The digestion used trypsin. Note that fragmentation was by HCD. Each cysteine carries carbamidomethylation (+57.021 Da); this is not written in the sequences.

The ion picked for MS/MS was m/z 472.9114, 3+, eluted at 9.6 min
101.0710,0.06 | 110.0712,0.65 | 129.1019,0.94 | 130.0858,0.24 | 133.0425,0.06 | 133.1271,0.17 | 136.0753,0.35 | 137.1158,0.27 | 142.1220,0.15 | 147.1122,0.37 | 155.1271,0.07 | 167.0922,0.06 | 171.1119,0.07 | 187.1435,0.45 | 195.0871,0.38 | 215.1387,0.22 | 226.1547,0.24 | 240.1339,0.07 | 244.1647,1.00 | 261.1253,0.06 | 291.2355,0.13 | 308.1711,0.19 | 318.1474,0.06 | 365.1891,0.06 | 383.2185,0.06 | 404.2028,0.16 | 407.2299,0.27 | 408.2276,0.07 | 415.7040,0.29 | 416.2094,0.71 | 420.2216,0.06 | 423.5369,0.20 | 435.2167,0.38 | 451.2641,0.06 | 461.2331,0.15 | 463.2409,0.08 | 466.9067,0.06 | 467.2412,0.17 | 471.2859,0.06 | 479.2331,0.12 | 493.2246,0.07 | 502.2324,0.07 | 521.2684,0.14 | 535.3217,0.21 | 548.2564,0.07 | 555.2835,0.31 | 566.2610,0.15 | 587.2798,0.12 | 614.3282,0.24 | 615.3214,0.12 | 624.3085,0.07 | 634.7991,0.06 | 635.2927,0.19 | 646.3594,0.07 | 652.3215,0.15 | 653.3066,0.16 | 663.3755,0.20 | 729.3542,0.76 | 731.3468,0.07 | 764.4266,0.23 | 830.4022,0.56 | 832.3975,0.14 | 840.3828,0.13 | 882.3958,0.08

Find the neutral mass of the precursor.
1415.712 Da, the result of (m/z minus 1.00728) times 3.

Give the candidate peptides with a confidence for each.
LGHGNSSTQKYPK
Probability: 99%

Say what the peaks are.
ion	m/z
immonium Q	101.0710
immonium H	110.0712
y1-18	129.1019
y1-17	130.0858
immonium Y	136.0753
y1	147.1122
internal GH-28	167.0922
b2	171.1119
internal GH	195.0871
y2-18	226.1547
y2	244.1647
b3	308.1711
b7-18(2+)	318.1474
b4	365.1891
y3	407.2299
y11(3+)	416.2094
internal QKY	420.2216
y12(3+)	435.2167
b5-18	461.2331
precursor-18(3+)	466.9067
precursor-17(3+)	467.2412
b5	479.2331
internal TQKY	521.2684
y4	535.3217
b6-18	548.2564
y10(2+)	555.2835
b6	566.2610
b11(2+)	587.2798
b7-18	635.2927
y5-17	646.3594
y12(2+)	652.3215
b7	653.3066
y5	663.3755
y6	764.4266
b9	882.3958